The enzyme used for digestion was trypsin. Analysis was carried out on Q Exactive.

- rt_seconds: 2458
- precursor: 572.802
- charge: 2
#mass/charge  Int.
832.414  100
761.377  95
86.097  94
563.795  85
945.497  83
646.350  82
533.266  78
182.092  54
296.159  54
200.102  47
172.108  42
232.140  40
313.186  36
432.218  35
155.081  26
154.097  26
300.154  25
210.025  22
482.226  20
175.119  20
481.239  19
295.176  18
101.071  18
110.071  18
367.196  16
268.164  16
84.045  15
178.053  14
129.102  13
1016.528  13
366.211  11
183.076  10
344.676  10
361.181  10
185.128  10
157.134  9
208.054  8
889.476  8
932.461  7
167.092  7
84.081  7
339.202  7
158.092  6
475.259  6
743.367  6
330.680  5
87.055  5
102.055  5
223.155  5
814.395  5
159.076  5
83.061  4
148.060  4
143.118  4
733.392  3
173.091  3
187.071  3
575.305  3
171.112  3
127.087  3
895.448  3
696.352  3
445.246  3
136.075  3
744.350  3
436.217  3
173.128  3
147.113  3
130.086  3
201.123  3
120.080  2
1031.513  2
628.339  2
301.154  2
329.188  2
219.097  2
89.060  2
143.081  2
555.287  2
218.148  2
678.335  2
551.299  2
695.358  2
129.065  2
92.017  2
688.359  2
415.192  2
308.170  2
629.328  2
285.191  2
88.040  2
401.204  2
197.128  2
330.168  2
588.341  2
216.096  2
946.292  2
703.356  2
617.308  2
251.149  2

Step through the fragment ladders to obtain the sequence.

The precursor sits at m/z 572.802 with charge 2+, so the neutral mass is 1143.589 Da.

We read the y series from the C-terminus, starting from water plus a proton (19.018):
y1 175.119: +156.101 = R
y2 232.140: +57.021 = G
y3 361.181: +129.041 = E
y4 432.218: +71.037 = A
y5 533.266: +101.048 = T
y6 646.350: +113.084 = L/I
y7 761.377: +115.027 = D
y8 832.414: +71.037 = A
y9 945.497: +113.083 = L/I
y10 1016.528: +71.031 = A
From: last y ion; to: whole peptide (MH+); difference: 128.07 = Q

The b series goes from the N-terminus, and its starting value is a proton (1.007):
b2 200.102: +199.095 = a gap that may be A + Q (this step gives no order)
b3 313.186: +113.084 = L/I

Answer: the peptide is QALADLTAEGR, with calculated mass 1143.588 Da. The ladders do not distinguish L from I.

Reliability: 99%
Ion assignments: {"imm(E-H2O)": 84.045, "imm(L/I)": 86.097, "imm(D)": 88.040, "a1": 101.071, "imm(E)": 102.055, "int. TA-H2O": 155.081, "int. AL-CO": 157.134, "y1-NH3": 158.092, "int. AD-CO": 159.076, "a2": 172.108, "int. TA": 173.091, "y1": 175.119, "b2-H2O": 182.092, "b2-NH3": 183.076, "int. AL": 185.128, "int. AD": 187.071, "b2": 200.102, "y2": 232.140, "a3": 285.191, "b3-H2O": 295.176, "b3-NH3": 296.159, "int. LAD": 300.154, "b3": 313.186, "y3": 361.181, "b4-H2O": 366.211, "b4-NH3": 367.196, "int. ADLT": 401.204, "y4-NH3": 415.192, "y4": 432.218, "b5-H2O": 481.239, "b5-NH3": 482.226, "y5": 533.266, "precursor-H2O(2+)": 563.795, "y6-H2O": 628.339, "y6-NH3": 629.328, "y6": 646.350, "b7-NH3": 696.352, "y7-H2O": 743.367, "y7-NH3": 744.350, "y7": 761.377, "y8-H2O": 814.395, "y8": 832.414, "b9-H2O": 895.448, "y9": 945.497, "y10": 1016.528}